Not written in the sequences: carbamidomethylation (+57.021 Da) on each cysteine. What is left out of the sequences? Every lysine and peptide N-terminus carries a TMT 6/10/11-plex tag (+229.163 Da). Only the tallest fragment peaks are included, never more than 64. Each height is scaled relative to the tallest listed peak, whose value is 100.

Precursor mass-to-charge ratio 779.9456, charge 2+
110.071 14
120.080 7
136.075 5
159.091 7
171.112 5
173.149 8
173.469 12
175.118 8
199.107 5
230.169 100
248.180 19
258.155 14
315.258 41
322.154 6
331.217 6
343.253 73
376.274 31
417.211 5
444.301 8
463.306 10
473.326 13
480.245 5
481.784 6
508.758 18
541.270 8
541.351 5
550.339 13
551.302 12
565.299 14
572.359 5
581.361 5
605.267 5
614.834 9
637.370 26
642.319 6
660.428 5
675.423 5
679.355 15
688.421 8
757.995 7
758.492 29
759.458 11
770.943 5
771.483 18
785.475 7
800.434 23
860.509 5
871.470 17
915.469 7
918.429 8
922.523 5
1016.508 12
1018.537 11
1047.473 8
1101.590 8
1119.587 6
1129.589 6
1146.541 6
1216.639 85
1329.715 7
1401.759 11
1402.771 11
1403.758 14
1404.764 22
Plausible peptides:
#1 LPTFAYSSSK - 99%
PTMs: only the fixed ones; Molecular formula: C67[13C]8H117N13[15N]2O20; Monoisotopic mass: 1557.8808 Da; Mass error: -2.7 ppm; Bonds covered: 9 of 9; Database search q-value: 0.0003; Measured neutral mass: 1557.877 Da; Residues the ladder does not order: none
Peak identities:
110.071 14 unassigned
120.080 7 imm F
136.075 5 imm Y
159.091 7 unassigned
171.112 5 int(PT-CO)
173.149 8 unassigned
173.469 12 unassigned
175.118 8 unassigned
199.107 5 int(PT)
230.169 100 cleaved tag
248.180 19 unassigned
258.155 14 unassigned
315.258 41 a1
322.154 6 unassigned
331.217 6 unassigned
343.253 73 b1
376.274 31 y1
417.211 5 int(PTFA)
444.301 8 unassigned
463.306 10 y2
473.326 13 unassigned
480.245 5 unassigned
481.784 6 unassigned
508.758 18 unassigned
541.270 8 unassigned
541.351 5 b3
550.339 13 y3
551.302 12 unassigned
565.299 14 unassigned
572.359 5 unassigned
581.361 5 unassigned
605.267 5 unassigned
614.834 9 unassigned
637.370 26 y4
642.319 6 unassigned
660.428 5 a4
675.423 5 unassigned
679.355 15 unassigned
688.421 8 b4
757.995 7 unassigned
758.492 29 unassigned
759.458 11 b5
770.943 5 precursor-H2O^2
771.483 18 unassigned
785.475 7 unassigned
800.434 23 y5
860.509 5 unassigned
871.470 17 y6
915.469 7 unassigned
918.429 8 unassigned
922.523 5 b6
1016.508 12 unassigned
1018.537 11 y7
1047.473 8 unassigned
1101.590 8 unassigned
1119.587 6 y8
1129.589 6 unassigned
1146.541 6 unassigned
1216.639 85 y9
1329.715 7 unassigned
1401.759 11 unassigned
1402.771 11 unassigned
1403.758 14 unassigned
1404.764 22 unassigned

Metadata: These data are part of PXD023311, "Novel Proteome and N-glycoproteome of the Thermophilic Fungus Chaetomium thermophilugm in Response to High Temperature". The analysed material came from Thermochaetoides thermophila. Experimental condition: strain: CGMCC 3.17990; material: mycelium; medium: CCM medium; time: 3 days growth; temperature: 30, 50 and 55 °C mixed in one TMT set; fraction: 11. Proteolytic enzyme: trypsin. The fragmentation method was HCD, and the measurements were made on Q Exactive Plus.